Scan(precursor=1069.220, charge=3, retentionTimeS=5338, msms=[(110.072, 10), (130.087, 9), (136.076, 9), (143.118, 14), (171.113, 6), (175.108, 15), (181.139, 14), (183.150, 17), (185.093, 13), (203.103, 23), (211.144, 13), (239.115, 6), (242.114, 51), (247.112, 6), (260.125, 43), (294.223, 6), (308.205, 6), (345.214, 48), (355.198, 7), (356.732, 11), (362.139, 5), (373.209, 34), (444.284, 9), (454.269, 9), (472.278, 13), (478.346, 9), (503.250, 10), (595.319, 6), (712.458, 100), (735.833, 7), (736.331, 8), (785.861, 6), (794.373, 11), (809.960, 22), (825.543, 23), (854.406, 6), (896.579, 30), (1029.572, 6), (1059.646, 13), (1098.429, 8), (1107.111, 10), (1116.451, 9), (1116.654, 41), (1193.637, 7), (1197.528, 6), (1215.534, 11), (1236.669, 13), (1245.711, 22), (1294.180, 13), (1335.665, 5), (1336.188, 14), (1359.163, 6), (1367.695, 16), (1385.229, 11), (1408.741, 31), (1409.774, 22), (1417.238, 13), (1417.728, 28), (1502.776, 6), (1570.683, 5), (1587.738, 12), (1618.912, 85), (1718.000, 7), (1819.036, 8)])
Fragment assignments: 181.14 -> y1; 294.22 -> y2; 478.35 -> y4; 308.21 -> y5++; 712.46 -> y6; 356.73 -> y6++; 825.54 -> y7; 896.58 -> y8; 1059.65 -> y9; 1116.65 -> y10; 1245.71 -> y11; 1618.91 -> y14; 809.96 -> y14++; 1819.04 -> y16; 1107.11 -> y20++; 1236.67 -> y23++; 1294.18 -> y24++; 1367.70 -> y25++; 1417.24 -> y26++; 203.10 -> b2; 260.13 -> b3; 373.21 -> b4; 472.28 -> b5; 1587.74 -> b16; 794.37 -> b16++; 1359.16 -> y25-NH3++; 1385.23 -> y26-CH4SO++; 185.09 -> b2-H2O; 242.11 -> b3-H2O; 355.20 -> b4-H2O; 454.27 -> b5-H2O; 735.83 -> b15-H2O++; 175.11 -> a2; 345.21 -> a4; 444.28 -> a5; 143.12 -> int GI-CO; 171.11 -> int GI; 183.15 -> int PI-CO; 211.14 -> int PI; 239.12 -> int TH; 247.11 -> int VM[Oxidation]; 362.14 -> int VM[Oxidation]D; 503.25 -> int PIYE; 110.07 -> imm H; 136.08 -> imm Y; 736.33 -> b15-H2O++ 13C; 1417.73 -> y26++ 13C
Match: TTGIVM[Oxidation]DSGDGVTHTVPIYEGYALPHAILR[Label:13C(6)]
How sure: very strong, 99%
Other contenders: none found
Modified residues: oxidation on M6 and a heavy SILAC label on R30
Chemical formula: C136[13C]6H223N37O45S
Monoisotopic mass: 3204.6221 Da
Order not shown by the fragments: S8-D10, G11-H14, T15-V16, P17-Y19, A27-I28

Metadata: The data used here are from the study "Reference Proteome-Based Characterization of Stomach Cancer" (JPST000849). The sample material stems from Homo sapiens. The sample: strain: SNU-16; material: cells; health: stomach cancer; fraction: fraction 6. Digested with trypsin. Instrument = Q Exactive; fragmentation = HCD.